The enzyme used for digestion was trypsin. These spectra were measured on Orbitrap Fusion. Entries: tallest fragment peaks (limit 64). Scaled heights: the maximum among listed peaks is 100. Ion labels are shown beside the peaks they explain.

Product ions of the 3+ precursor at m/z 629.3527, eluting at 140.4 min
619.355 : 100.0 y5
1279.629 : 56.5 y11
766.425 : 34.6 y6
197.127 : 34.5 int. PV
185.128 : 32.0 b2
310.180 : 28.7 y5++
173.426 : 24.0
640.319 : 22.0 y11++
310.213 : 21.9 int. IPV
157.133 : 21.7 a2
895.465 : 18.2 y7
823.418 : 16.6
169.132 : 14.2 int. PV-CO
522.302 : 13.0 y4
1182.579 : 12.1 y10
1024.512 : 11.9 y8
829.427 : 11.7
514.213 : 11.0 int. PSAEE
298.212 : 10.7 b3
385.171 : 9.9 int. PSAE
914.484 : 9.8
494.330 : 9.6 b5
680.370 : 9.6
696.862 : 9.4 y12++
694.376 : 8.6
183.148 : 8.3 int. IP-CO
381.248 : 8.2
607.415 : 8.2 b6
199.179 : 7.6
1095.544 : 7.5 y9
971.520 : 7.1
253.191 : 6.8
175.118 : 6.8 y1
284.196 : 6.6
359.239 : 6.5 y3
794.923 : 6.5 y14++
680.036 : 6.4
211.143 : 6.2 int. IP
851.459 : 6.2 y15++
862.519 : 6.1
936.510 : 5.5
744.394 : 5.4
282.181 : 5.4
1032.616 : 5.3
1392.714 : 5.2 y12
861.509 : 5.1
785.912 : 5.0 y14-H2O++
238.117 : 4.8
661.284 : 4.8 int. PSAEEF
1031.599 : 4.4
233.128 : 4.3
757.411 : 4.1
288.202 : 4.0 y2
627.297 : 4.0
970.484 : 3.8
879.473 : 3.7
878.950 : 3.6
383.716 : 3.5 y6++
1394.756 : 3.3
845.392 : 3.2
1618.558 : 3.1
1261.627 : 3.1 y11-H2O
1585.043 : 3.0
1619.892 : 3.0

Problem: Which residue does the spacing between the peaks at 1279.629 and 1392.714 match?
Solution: Gap: 113.085 | Match: leucine or isoleucine (L/I) | Residue mass: 113.084

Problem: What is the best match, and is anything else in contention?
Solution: ALIPVLPSAEEFPYAIR
Certainty: 0.99

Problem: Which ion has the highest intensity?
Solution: m/z 619.355 is y5: the last 5 residues (PYAIR), charge 1+.

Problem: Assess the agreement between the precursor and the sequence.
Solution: Calc. m/z 629.3523, error +0.7 ppm.